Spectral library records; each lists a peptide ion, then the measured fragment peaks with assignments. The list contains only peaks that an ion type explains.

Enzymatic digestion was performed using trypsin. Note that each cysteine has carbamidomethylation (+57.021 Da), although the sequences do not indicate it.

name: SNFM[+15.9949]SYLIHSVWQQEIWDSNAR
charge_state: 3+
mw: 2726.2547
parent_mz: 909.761
Mz: [101.07,110.07,120.08,159.09,174.09,175.12,185.06,202.08,225.10,240.10,246.16,258.11,295.11,315.14,332.12,349.15,364.19,447.23,496.19,550.76,562.26,614.79,731.31,748.34,861.42,869.41,869.91,878.41,934.95,972.45,990.46,1073.03,1100.51,1101.50,1109.51,1116.54,1118.52,1190.06,1196.54,1229.55,1231.60,1246.58,1277.60,1295.61,1432.66,1481.69,1482.70,1531.73,1618.76,1755.81,1756.82]
i: [0.05,0.07,0.14,0.31,0.05,0.10,0.08,0.55,0.05,0.07,0.05,0.06,0.07,0.14,0.08,0.26,0.05,0.53,0.07,0.06,0.39,0.06,0.04,1.00,0.58,0.06,0.08,0.15,0.04,0.07,0.40,0.05,0.05,0.09,0.06,0.12,0.41,0.08,0.05,0.09,0.06,0.15,0.09,0.10,0.25,0.04,0.04,0.06,0.11,0.05,0.06]
ion: ["immonium Q","immonium H","immonium F","immonium W","a(2)","y(1)","b(2)-NH3","b(2)","HS internal","QE-H2O internal","y(2)","QE internal","FM[+15.9949] internal","WQ internal","b(3)-NH3","b(3)","SYL internal","y(4)","b(4)","y(9)-H2O++","y(5)","y(10)-H2O++","y(6)-NH3","y(6)","y(7)","b(14)++","b(14)++ 13C","y(14)++","y(15)++","b(8)","y(8)","y(17)++","y(9)-H2O","y(9)-NH3","b(9)","y(18)++","y(9)","y(19)++","b(10)","y(10)-NH3","b(11)-CH4SO","y(10)","b(11)-H2O","b(11)","y(11)","b(12)","b(12) 13C","y(12)","y(13)","y(14)","y(14) 13C"]
ID confidence: 99%